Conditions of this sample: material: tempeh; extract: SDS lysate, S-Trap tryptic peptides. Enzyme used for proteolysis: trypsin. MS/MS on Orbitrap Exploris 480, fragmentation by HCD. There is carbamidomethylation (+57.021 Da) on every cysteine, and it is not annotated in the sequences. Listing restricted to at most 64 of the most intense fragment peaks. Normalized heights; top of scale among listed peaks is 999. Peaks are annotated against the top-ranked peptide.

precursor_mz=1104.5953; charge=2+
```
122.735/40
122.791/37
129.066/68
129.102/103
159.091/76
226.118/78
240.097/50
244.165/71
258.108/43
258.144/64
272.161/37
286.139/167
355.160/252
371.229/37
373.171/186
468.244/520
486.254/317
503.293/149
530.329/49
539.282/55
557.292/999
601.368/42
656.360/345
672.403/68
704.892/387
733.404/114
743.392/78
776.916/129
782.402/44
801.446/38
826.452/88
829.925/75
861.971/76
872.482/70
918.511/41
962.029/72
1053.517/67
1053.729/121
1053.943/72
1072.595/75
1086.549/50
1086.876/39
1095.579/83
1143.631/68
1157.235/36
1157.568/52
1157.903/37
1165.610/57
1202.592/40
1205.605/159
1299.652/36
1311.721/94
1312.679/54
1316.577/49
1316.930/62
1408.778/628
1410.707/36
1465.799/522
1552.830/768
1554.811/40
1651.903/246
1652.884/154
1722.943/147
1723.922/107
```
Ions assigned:
- 244.165: y2
- 530.329: y5
- 601.368: y6
- 672.403: y7
- 801.446: y8
- 872.482: y9
- 1072.595: y11
- 1143.631: y12
- 1311.721: y14
- 1408.778: y15
- 704.892: y15(2+)
- 1465.799: y16
- 733.404: y16(2+)
- 1552.830: y17
- 776.916: y17(2+)
- 1651.903: y18
- 826.452: y18(2+)
- 1722.943: y19
- 861.971: y19(2+)
- 918.511: y20(2+)
- 962.029: y21(2+)
- 286.139: b3
- 373.171: b4
- 486.254: b5
- 557.292: b6
- 656.360: b7
- 743.392: b8
- 129.102: y1-H2O
- 355.160: b4-H2O
- 468.244: b5-H2O
- 539.282: b6-H2O
- 782.402: b9-H2O
- 258.144: a3
- 129.066: AG internal
- 272.161: SLA internal
- 371.229: VSLA internal
First choice: (+42.01)-SGVSLAVSGPPAATVAEAAGTKPK
Estimated probability: 99%
Mods: acetylation on the N-terminus; Elemental formula: C96H162N26O33; Monoisotopic mass: 2207.1798 Da; Precursor error: -1.7 ppm; Bonds covered: 16 of 23; Neutral mass: 2207.176 Da; Order not shown by the fragments: S1-V3, P11-A12, T14-V15, G20-K22, P23-K24